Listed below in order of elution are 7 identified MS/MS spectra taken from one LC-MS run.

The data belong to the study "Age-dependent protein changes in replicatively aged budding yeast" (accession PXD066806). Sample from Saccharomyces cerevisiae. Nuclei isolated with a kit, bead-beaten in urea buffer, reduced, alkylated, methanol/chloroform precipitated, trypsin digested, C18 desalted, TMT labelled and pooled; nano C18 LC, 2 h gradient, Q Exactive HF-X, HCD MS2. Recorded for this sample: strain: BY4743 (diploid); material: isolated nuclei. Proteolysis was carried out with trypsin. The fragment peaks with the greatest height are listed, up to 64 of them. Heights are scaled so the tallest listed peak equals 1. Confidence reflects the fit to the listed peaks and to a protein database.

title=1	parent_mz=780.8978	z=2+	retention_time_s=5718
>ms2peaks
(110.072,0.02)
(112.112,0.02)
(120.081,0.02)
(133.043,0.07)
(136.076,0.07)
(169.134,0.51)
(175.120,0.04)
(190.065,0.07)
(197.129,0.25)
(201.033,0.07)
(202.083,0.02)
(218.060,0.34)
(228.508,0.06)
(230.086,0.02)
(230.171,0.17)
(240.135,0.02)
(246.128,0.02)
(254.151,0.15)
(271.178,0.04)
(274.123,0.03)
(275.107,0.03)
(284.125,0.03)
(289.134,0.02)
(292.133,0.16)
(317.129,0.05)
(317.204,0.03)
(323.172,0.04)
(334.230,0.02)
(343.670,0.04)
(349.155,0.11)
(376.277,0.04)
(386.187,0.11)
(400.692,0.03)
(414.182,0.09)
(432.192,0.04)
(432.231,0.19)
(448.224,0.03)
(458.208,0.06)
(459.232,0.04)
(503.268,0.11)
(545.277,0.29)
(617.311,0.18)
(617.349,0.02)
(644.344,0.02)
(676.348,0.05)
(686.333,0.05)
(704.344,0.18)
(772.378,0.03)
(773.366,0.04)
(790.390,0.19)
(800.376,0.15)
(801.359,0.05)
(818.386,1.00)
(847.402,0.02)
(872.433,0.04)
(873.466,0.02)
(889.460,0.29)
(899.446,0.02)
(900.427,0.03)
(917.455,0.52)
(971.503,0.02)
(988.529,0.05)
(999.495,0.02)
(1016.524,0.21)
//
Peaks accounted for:
* 292.133 = y(2) +C[Carbamidomethyl]L
* 349.155 = y(3) +G
* 448.224 = y(4) +V
* 545.277 = y(5) +P
* 644.344 = y(6) +V
* 317.204 = b(1) +[TMT6plex]-S
* 432.231 = b(2) +D
* 503.268 = b(3) +A
* 617.311 = b(4) +N
* 704.344 = b(5) +S
* 818.386 = b(6) +N
* 917.455 = b(7) +V
* 1016.524 = b(8) +V
* 274.123 = y(2)-18
* 686.333 = b(5)-18
* 800.376 = b(6)-18
* 801.359 = b(6)-17
* 899.446 = b(7)-18
* 900.427 = b(7)-17
* 999.495 = b(8)-17
* 676.348 = a(5)
* 790.390 = a(6)
* 889.460 = a(7)
* 988.529 = a(8)
* 169.134 = VP-28 internal
* 190.065 = GC[Carbamidomethyl]-28 internal
* 197.129 = VP internal
* 202.083 = NS internal
* 218.060 = GC[Carbamidomethyl] internal
* 254.151 = PVG internal
* 317.129 = VGC[Carbamidomethyl] internal
* 414.182 = PVGC[Carbamidomethyl] internal
* 133.043 = immonium C(cam)
* 230.171 = cleaved tag
Leading candidate: [TMT6plex]-SDANSNVVPVGC[Carbamidomethyl]L (confidence 99%)
Species: Saccharomyces cerevisiae; Measured neutral mass: 1559.781 Da; Specificity: one end was not made by the enzyme

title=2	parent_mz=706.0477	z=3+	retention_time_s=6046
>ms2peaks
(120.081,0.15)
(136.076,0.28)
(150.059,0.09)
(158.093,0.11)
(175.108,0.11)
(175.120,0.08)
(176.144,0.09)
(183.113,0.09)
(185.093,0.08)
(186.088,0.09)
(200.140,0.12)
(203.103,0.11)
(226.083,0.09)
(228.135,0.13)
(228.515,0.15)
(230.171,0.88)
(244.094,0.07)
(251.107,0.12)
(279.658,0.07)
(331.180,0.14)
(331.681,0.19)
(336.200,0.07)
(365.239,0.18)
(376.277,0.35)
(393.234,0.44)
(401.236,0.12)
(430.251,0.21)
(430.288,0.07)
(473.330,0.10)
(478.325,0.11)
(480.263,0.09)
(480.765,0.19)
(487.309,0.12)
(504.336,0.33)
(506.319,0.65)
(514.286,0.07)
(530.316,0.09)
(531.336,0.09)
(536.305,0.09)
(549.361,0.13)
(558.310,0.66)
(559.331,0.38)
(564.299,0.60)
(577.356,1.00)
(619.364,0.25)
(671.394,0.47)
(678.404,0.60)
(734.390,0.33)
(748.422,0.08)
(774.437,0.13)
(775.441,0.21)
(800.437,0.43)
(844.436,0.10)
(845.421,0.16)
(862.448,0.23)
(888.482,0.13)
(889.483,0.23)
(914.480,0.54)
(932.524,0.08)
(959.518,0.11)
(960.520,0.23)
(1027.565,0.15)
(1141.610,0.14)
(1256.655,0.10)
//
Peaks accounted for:
* 376.277 = y(1) +K[TMT6plex]
* 504.336 = y(2) +Q
* 619.364 = y(3) +D
* 734.390 = y(4) +D
* 862.448 = y(5) +Q
* 430.251 = b(2) +[TMT6plex]-AE
* 558.310 = b(3) +Q
* 671.394 = b(4) +L
* 800.437 = b(5) +E
* 914.480 = b(6) +N
* 1027.565 = b(7) +L
* 1141.610 = b(8) +N
* 487.309 = y(2)-17
* 844.436 = y(5)-18
* 845.421 = y(5)-17
* 530.316 = a(3)
* 230.171 = cleaved tag
Leading candidate: [TMT6plex]-AEQLENLNIQDDQK[TMT6plex] (confidence 99%)
Species: Saccharomyces cerevisiae; Measured neutral mass: 2115.121 Da; Specificity: one end was not made by the enzyme

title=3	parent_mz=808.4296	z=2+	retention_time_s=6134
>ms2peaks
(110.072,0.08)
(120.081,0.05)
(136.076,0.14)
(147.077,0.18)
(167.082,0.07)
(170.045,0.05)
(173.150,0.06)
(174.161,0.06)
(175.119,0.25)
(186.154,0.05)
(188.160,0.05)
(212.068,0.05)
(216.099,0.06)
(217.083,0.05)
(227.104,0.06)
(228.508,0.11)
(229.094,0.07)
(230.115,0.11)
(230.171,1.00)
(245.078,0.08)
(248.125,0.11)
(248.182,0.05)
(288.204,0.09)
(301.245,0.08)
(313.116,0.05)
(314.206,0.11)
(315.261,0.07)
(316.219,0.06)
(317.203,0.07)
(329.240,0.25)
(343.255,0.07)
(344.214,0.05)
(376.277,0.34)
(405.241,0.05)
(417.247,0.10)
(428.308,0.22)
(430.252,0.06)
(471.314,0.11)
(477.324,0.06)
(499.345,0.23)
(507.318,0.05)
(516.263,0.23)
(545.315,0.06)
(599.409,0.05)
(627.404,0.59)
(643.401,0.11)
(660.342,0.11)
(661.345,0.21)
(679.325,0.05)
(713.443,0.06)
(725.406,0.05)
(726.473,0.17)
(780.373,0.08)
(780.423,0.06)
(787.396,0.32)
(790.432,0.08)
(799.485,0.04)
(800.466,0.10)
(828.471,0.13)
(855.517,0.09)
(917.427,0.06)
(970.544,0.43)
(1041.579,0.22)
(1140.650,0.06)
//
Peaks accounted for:
* 147.077 = y(1) +Q
* 248.125 = y(2) +T
* 329.240 = b(1) +[TMT6plex]-V
* 428.308 = b(2) +V
* 499.345 = b(3) +A
* 627.404 = b(4) +Q
* 726.473 = b(5) +V
* 855.517 = b(6) +E
* 970.544 = b(7) +D
* 1041.579 = b(8) +A
* 1140.650 = b(9) +V
* 230.115 = y(2)-18
* 301.245 = a(1)
* 599.409 = a(4)
* 230.171 = cleaved tag
Leading candidate: [TMT6plex]-VVAQVEDAVNNTQ (confidence 99%)
Species: Saccharomyces cerevisiae; Measured neutral mass: 1614.845 Da; Specificity: one end was not made by the enzyme

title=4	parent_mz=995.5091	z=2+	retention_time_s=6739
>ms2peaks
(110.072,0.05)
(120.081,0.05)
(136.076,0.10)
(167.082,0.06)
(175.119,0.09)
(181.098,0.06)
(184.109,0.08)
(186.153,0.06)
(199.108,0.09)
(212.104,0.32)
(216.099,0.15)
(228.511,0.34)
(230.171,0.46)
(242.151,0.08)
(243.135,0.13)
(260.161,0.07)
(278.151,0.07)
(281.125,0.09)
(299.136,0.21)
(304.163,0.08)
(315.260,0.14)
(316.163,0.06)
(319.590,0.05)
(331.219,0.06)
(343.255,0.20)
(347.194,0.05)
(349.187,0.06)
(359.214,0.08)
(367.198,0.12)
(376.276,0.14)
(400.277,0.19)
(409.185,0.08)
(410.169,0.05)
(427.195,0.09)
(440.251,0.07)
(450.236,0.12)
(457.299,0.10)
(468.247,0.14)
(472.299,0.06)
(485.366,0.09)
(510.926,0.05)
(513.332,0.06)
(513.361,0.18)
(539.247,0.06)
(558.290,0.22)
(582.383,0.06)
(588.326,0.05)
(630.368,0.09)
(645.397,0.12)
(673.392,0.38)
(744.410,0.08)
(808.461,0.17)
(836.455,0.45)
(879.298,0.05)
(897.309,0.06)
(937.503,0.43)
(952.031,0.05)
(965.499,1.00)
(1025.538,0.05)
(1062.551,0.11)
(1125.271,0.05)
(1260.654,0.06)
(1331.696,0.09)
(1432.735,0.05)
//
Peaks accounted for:
* 260.161 = y(2) +QL
* 347.194 = y(3) +S
* 558.290 = y(5) +PN
* 1025.538 = y(10)
* 343.255 = b(1) +[TMT6plex]-I
* 400.277 = b(2) +G
* 513.361 = b(3) +I
* 673.392 = b(4) +C[Carbamidomethyl]
* 836.455 = b(5) +Y
* 965.499 = b(6) +E
* 1062.551 = b(7) +P
* 1260.654 = b(9) +PT
* 1331.696 = b(10) +A
* 1432.735 = b(11) +T
* 242.151 = y(2)-18
* 243.135 = y(2)-17
* 315.260 = a(1)
* 485.366 = a(3)
* 645.397 = a(4)
* 808.461 = a(5)
* 937.503 = a(6)
* 181.098 = PT-18 internal
* 184.109 = PN-28 internal
* 199.108 = PT internal
* 212.104 = PN internal
* 216.099 = SQ internal
* 281.125 = PNS-18 internal
* 299.136 = PNS internal
* 367.198 = PPTA internal
* 427.195 = PNSQ internal
* 468.247 = PPTAT internal
* 136.076 = immonium Y
* 230.171 = cleaved tag
Leading candidate: [TMT6plex]-IGIC[Carbamidomethyl]YEPPTATPNSQL (confidence 99%)
Species: Saccharomyces cerevisiae; Measured neutral mass: 1989.004 Da; Specificity: one end was not made by the enzyme

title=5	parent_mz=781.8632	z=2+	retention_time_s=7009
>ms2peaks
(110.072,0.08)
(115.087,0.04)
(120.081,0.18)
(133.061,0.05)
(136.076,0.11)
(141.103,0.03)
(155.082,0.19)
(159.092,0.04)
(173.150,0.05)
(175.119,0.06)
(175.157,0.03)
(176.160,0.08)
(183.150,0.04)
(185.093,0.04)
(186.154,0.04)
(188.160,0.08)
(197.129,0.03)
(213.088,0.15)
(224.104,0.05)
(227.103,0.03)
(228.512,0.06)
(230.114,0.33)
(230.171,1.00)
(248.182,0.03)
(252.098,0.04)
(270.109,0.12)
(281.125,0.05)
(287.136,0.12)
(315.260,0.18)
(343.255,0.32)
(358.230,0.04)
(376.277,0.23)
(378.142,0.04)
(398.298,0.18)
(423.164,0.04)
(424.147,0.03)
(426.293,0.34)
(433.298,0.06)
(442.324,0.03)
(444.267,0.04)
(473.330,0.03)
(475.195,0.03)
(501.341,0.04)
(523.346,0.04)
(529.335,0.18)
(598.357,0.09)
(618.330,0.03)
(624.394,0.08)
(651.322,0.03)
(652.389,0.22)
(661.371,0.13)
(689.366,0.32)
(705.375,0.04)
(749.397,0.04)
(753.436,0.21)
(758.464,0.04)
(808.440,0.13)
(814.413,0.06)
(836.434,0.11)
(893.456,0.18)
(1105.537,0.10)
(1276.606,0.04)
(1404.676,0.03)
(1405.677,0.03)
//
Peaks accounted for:
* 133.061 = y(1) +N
* 230.114 = y(2) +P
* 287.136 = y(3) +G
* 343.255 = b(1) +[TMT6plex]-I
* 529.335 = b(2) +W
* 689.366 = b(3) +C[Carbamidomethyl]
* 836.434 = b(4) +F
* 893.456 = b(5) +G
* 1105.537 = b(7) +PD
* 1276.606 = b(9) +GN
* 213.088 = y(2)-17
* 270.109 = y(3)-17
* 315.260 = a(1)
* 501.341 = a(2)
* 661.371 = a(3)
* 808.440 = a(4)
* 120.081 = immonium F
* 159.092 = immonium W
* 230.171 = cleaved tag
Leading candidate: [TMT6plex]-IWC[Carbamidomethyl]FGPDGNGPN (confidence 99%)
Species: Saccharomyces cerevisiae; Measured neutral mass: 1561.712 Da; Specificity: one end was not made by the enzyme

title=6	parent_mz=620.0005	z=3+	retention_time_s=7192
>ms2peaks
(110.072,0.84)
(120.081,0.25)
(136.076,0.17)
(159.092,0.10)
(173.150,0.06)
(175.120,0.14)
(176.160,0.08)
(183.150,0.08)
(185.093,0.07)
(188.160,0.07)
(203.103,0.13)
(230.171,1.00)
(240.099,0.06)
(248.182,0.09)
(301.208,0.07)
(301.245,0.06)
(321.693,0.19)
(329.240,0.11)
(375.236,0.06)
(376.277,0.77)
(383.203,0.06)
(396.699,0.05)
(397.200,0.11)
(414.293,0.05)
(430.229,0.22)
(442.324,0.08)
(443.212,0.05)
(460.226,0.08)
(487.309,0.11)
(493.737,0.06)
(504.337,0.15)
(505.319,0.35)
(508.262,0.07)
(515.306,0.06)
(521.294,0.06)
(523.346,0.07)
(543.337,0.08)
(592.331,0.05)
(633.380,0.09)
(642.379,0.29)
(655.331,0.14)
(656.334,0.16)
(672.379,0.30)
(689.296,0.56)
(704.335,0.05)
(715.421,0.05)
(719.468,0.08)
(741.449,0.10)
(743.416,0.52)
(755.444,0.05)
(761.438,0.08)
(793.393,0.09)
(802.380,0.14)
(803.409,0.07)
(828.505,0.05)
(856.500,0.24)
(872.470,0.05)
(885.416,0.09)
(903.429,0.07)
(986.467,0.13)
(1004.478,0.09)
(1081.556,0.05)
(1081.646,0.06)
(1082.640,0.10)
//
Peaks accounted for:
* 376.277 = y(1) +K[TMT6plex]
* 505.319 = y(2) +E
* 642.379 = y(3) +H
* 321.693 = y(3)^2
* 741.449 = y(4) +V
* 460.226 = b(2) +[TMT6plex]-DD
* 689.296 = b(5) +GGD
* 802.380 = b(6) +L
* 903.429 = b(7) +T
* 1004.478 = b(8) +T
* 487.309 = y(2)-18
* 885.416 = b(7)-18
* 986.467 = b(8)-18
* 110.072 = immonium H
* 230.171 = cleaved tag
Leading candidate: [TMT6plex]-DDGGDLTTLVHEK[TMT6plex] (confidence 99%)
Species: Saccharomyces cerevisiae; Measured neutral mass: 1856.980 Da; Specificity: one end was not made by the enzyme

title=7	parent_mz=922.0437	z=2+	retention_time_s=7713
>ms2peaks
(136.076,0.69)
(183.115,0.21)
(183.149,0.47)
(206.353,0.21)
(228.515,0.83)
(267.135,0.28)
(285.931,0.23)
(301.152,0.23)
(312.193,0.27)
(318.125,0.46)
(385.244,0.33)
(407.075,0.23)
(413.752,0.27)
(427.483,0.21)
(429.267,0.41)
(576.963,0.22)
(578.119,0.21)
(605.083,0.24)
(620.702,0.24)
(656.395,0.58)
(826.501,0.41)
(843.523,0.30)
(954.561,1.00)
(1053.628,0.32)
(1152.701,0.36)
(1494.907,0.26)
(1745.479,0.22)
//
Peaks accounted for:
* 267.135 = y(2) +TF
* 429.267 = b(2) +[TMT6plex]-QA
* 656.395 = b(4) +IN
* 826.501 = b(6) +LG
* 954.561 = b(7) +Q
* 1053.628 = b(8) +V
* 1152.701 = b(9) +V
* 312.193 = LTP internal
Leading candidate: [TMT6plex]-QAINLGQVVLTPLTF (confidence 99%)
Measured neutral mass: 1842.073 Da; Specificity: one end was not made by the enzyme